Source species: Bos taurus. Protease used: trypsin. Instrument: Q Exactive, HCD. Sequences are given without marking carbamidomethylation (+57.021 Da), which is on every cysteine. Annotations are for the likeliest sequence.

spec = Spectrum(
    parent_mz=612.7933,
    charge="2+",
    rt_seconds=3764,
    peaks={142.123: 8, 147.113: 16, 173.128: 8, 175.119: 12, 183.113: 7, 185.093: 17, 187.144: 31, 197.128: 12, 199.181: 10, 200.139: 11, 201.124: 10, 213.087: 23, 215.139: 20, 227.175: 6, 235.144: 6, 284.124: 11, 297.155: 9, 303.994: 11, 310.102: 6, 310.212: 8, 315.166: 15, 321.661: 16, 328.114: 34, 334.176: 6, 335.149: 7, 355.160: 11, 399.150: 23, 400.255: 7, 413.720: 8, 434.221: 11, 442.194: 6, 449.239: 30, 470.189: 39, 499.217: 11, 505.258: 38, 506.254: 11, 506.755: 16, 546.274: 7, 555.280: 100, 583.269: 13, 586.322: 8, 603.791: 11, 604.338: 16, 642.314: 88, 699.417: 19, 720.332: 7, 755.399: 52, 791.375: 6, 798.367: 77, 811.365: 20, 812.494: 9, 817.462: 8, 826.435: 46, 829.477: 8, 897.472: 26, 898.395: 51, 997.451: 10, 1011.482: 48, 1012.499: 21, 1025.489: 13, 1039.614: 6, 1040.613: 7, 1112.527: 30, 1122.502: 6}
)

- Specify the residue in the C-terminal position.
  Arginine, symbol R.

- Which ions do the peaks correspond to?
  y(1) +R (175.119), y(2) +C (335.149), y(3) +V (434.221), y(4) +A (505.258), y(5) +H (642.314), y(5)++ (321.661), y(6) +L (755.399), y(7) +A (826.435), y(7)++ (413.720), y(8) +A (897.472), y(8)++ (449.239), y(9) +D (1012.499), y(9)++ (506.755), y(10)++ +P (555.280), b(2) +DP (213.087), b(3) +D (328.114), b(4) +A (399.150), b(5) +A (470.189), b(6) +L (583.269), b(7) +H (720.332), b(8) +A (791.375), y(10)-H2O++ (546.274), b(3)-H2O (310.102), a(2) (185.093), a(5) (442.194), p-H2O++ (603.791), int. PDA (284.124), int. PDAA (355.160)

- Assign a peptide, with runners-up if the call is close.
  DPDAALHAVCR, near certain, 99%

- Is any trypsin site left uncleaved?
  Zero missed sites.

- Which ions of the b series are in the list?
  b2, b3, b4, b5, b6, b7 and b8.

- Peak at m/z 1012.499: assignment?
  m/z 1012.499 is y(9): the last 9 residues (DAALHAVCR), charge 1+.

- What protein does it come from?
  Superoxide dismutase [Cu-Zn] (SOD3, A0AAA9TFG3), residues 113 to 123.